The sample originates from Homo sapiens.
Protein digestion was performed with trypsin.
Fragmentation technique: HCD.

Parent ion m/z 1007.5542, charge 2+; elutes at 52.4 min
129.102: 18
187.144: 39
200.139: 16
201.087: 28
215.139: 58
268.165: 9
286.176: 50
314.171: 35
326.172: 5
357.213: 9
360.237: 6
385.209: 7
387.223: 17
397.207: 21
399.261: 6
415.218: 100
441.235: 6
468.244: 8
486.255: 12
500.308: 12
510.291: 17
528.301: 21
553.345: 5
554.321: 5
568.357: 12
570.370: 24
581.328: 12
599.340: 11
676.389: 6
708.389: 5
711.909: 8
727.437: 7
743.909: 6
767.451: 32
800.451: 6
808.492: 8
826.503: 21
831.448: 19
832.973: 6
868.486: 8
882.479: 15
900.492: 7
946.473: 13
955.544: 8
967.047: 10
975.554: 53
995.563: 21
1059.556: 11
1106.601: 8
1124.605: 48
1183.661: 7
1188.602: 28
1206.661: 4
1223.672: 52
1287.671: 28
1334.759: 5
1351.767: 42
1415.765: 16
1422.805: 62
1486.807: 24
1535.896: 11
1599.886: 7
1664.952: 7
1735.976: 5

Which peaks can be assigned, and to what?
y3 at 360.237, y5 at 570.370, y7 at 831.448, y8 at 946.473, y9 at 1059.556, y10 at 1188.602, y11 at 1287.671, y12 at 1415.765, y12^2 at 708.389, y13 at 1486.807, y13^2 at 743.909, y14 at 1599.886, y14^2 at 800.451, y16^2 at 900.492, b2 at 215.139, b3 at 286.176, b4 at 415.218, b5 at 528.301, b6 at 599.340, b7 at 727.437, b8 at 826.503, b9 at 955.544, b11 at 1183.661, y1-H2O at 129.102, y5-NH3 at 553.345, y7-CH4SO at 767.451, y8-CH4SO at 882.479, y9-CH4SO at 995.563, y10-CH4SO at 1124.605, y11-CH4SO at 1223.672, y12-CH4SO at 1351.767, y12-CH4SO^2 at 676.389, y13-CH4SO at 1422.805, y13-CH4SO^2 at 711.909, y14-CH4SO at 1535.896, y16-CH4SO at 1735.976, y16-CH4SO^2 at 868.486, b3-H2O at 268.165, b4-H2O at 397.207, b5-H2O at 510.291, b6-H2O at 581.328, b8-H2O at 808.492, a2 at 187.144, a4 at 387.223, a5 at 500.308, parent-CH4SO^2 at 975.554, internal-AK at 200.139, internal-AE at 201.087, internal-LAE at 314.171, internal-KVE at 357.213, internal-AEIA at 385.209

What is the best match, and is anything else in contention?
TLAEIAKVELDNM[Oxidation]PLRGK
Estimated confidence: 99%

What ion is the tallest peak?
The ion b4 gives the peak at m/z 415.218; it corresponds to the first 4 residues (TLAE), charge 1+.

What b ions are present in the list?
b2, b3, b4, b5, b6, b7, b8, b9 and b11.

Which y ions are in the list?
y3, y5, y7, y8, y9, y10, y11, y12, y13, y14 and y16.